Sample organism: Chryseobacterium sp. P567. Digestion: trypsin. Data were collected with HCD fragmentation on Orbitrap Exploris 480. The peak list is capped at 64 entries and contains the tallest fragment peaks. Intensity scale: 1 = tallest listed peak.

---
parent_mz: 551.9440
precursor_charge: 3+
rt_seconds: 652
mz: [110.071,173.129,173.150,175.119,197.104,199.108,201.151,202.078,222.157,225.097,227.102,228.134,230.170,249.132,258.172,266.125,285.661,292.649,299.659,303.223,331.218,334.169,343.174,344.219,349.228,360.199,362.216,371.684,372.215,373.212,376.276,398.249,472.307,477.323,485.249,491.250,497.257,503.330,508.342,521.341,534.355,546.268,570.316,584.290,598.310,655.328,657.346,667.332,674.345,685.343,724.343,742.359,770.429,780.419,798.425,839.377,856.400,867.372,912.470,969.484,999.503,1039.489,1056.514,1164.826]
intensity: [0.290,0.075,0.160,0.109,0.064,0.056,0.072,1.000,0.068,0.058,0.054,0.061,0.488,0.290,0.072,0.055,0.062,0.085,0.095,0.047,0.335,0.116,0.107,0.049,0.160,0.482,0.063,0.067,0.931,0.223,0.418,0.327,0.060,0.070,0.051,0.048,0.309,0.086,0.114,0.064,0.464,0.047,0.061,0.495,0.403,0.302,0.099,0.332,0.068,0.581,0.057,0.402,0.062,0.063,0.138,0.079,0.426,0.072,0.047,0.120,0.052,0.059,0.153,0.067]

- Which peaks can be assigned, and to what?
  110.071 = Imm-H, 175.119 = y1, 197.104 = int(SH-CO), 225.097 = int(SH), 228.134 = int(LN), 230.170 = intact tag, 249.132 = y5++, 266.125 = int(HGA), 292.649 = y6++, 343.174 = y4-NH3, 360.199 = y4, 371.684 = y8++, 485.249 = y10++, 497.257 = y5, 546.268 = precursor-NH3+++, 584.290 = y6, 655.328 = y7, 667.332 = b5-H2O, 685.343 = b5, 724.343 = y8-H2O, 742.359 = y8, 770.429 = a6, 780.419 = b6-H2O, 798.425 = b6, 839.377 = y9-NH3, 856.400 = y9, 912.470 = b7, 969.484 = y10, 999.503 = b8

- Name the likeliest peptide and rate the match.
  (tmt)-GN(deam)PDALNSASHGAGR
Match confidence: fairly high

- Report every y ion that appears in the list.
  y1, y4, y5, y6, y7, y8, y9 and y10.

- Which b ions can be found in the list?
  b5, b6, b7 and b8.

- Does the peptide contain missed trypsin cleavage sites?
  None.